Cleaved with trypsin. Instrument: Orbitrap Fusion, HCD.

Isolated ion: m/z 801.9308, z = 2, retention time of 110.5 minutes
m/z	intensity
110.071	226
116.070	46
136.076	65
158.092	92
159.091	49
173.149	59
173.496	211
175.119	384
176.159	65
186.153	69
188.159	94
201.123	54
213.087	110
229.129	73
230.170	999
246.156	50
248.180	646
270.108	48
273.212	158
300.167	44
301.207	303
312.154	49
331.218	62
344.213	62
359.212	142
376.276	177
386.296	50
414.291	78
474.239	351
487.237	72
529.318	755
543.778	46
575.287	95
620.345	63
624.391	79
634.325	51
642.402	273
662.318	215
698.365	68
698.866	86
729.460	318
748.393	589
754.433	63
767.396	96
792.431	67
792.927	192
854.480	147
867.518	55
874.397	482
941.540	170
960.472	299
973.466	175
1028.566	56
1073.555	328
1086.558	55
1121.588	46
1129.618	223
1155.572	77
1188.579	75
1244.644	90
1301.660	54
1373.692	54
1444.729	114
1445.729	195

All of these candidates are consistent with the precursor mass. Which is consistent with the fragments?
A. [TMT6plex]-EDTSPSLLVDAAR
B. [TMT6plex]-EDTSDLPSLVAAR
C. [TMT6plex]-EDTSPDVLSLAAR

C. Ion matches (b and y): 10 for A, 10 for B and 14 for C.

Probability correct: 99%
Assigned peaks:
mz,ion
158.092,y_1-NH3
175.119,y_1
229.129,y_2-NH3
230.170,tag ion
246.156,y_2
300.167,y_3-NH3
312.154,int. PDV
331.218,a_1
359.212,b_1
474.239,b_2
575.287,b_3
634.325,a_4
662.318,b_4
729.460,y_7
792.927,prec-H2O++
874.397,b_6
941.540,y_9
973.466,b_7
1028.566,y_10
1086.558,b_8
1129.618,y_11
1155.572,b_9-H2O
1244.644,y_12